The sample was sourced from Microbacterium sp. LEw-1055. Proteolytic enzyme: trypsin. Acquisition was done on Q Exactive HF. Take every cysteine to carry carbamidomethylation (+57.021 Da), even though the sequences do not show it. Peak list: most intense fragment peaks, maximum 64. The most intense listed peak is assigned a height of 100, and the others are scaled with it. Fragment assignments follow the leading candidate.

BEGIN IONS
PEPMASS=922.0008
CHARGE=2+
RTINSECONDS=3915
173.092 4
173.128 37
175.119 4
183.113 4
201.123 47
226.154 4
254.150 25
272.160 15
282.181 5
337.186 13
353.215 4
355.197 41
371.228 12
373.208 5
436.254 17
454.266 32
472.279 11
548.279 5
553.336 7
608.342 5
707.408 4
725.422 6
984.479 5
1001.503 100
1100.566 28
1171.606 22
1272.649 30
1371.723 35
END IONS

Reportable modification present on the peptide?
No reportable modification.

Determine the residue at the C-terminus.
Residue: arginine (R).

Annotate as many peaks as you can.
173.092 is int. AT, 173.128 is a2, 175.119 is y1, 183.113 is b2-H2O, 201.123 is b2, 254.150 is b3-H2O, 272.160 is b3, 355.197 is b4-H2O, 371.228 is int. VATV, 373.208 is b4, 454.266 is b5-H2O, 472.279 is b5, 548.279 is y5, 553.336 is b6-H2O, 725.422 is b8-H2O, 984.479 is y9-NH3, 1001.503 is y9, 1100.566 is y10, 1171.606 is y11, 1272.649 is y12, 1371.723 is y13

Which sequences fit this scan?
TVATVVTAVPLNEAQSSR
Confidence in the match: 0.99